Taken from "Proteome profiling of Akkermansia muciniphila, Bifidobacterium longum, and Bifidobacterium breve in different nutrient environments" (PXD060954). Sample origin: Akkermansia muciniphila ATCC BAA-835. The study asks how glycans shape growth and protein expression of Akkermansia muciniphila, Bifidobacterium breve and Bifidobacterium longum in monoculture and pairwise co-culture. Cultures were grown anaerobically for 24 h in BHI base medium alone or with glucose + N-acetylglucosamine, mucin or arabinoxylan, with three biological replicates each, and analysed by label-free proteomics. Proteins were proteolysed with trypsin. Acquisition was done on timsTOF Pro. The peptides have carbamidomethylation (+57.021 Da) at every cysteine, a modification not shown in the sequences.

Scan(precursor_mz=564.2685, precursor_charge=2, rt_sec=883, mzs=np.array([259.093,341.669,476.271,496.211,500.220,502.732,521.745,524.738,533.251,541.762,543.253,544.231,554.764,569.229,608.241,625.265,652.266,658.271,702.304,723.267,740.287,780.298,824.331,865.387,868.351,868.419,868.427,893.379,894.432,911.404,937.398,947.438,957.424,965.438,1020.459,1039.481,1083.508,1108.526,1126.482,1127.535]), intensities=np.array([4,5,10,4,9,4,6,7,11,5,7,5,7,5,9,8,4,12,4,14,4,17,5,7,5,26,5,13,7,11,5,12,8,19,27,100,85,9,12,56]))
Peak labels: 500.220 -> y4; 702.304 -> y6 +AM; 868.351 -> b8; 894.432 -> y8-H2O; 1127.535 -> precursor
Possible identities:
#1 TNPIAMDTIK, carrying an aluminium ion in place of three protons (+23.958 Da) at an undetermined site (40%)
Precursor neutral mass: 1126.522 Da